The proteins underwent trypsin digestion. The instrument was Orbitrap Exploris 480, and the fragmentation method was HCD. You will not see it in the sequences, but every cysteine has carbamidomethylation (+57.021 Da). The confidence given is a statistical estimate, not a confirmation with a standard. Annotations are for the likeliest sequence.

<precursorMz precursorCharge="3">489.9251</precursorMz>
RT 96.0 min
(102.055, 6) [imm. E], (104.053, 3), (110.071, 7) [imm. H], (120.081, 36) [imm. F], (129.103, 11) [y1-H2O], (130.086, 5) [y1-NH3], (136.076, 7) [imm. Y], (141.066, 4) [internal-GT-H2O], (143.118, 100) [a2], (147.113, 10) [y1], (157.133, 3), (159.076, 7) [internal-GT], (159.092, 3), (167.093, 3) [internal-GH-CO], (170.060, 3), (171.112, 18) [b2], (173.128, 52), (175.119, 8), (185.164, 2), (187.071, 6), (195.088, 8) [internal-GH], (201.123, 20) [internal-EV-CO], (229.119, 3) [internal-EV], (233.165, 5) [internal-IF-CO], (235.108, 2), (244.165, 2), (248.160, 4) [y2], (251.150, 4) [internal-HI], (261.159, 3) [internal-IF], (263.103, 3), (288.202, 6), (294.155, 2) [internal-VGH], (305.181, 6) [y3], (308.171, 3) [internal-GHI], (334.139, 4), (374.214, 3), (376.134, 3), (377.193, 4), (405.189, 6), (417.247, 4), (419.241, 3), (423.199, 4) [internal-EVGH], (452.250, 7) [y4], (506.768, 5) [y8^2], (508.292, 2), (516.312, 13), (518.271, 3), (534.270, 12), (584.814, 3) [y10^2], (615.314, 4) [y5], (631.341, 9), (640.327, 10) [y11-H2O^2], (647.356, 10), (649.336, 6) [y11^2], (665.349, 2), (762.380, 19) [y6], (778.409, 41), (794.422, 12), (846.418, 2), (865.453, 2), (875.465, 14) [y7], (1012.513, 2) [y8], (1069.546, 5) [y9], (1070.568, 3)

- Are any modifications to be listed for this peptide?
  No, none to report.

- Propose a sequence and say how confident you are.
  - GIEVGHIFYFGTK [0.99]

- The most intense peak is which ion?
  mz=143.118; ion=a2; description=the first 2 residues (GI), charge 1+, minus CO